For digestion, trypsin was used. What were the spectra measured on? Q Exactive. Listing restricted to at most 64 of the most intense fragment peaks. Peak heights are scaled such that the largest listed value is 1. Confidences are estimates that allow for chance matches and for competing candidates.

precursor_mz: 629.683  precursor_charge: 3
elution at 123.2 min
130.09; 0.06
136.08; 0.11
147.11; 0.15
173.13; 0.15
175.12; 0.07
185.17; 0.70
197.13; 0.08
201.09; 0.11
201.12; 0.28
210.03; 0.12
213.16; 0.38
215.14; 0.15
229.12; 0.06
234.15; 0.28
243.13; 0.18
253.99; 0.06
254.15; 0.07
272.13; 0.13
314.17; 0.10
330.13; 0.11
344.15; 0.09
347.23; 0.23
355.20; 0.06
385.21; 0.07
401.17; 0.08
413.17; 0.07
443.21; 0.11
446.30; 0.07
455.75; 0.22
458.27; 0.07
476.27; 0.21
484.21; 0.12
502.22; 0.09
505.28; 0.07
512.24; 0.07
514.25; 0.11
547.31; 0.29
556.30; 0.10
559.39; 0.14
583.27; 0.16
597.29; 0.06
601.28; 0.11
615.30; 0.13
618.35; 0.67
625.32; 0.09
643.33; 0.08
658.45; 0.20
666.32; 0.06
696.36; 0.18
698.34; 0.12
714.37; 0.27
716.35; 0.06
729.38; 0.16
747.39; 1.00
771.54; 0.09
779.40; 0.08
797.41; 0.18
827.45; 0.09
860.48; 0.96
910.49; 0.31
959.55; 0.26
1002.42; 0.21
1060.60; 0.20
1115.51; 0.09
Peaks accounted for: 147.11 y1, 234.15 y2, 347.23 y3, 476.27 y4, 547.31 y5, 618.35 y6, 747.39 y7, 860.48 y8, 959.55 y9, 1060.60 y10, 213.16 b2, 443.21 b4, 556.30 b5, 643.33 b6, 714.37 b7, 827.45 b8, 130.09 y1-NH3, 458.27 y4-H2O, 729.38 y7-H2O, 625.32 b6-H2O, 696.36 b7-H2O, 910.49 b9-H2O, 185.17 a2, 173.13 internal LS-CO, 197.13 internal LT-H2O, 201.09 internal EA, 201.12 internal LS, 215.14 internal LT, 229.12 internal DL, 243.13 internal LE, 272.13 internal EAA, 314.17 internal LEA, 330.13 internal VDD, 344.15 internal DDL
Peptide call: IVDDLSALTVLEAAELSK 99%
PTMs: none; Formula: C83H143N19O30; Monoisotopic mass: 1886.0248 Da; Backbone bonds with an ion: 15 of 17; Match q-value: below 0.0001; Order taken from the database: I1-V2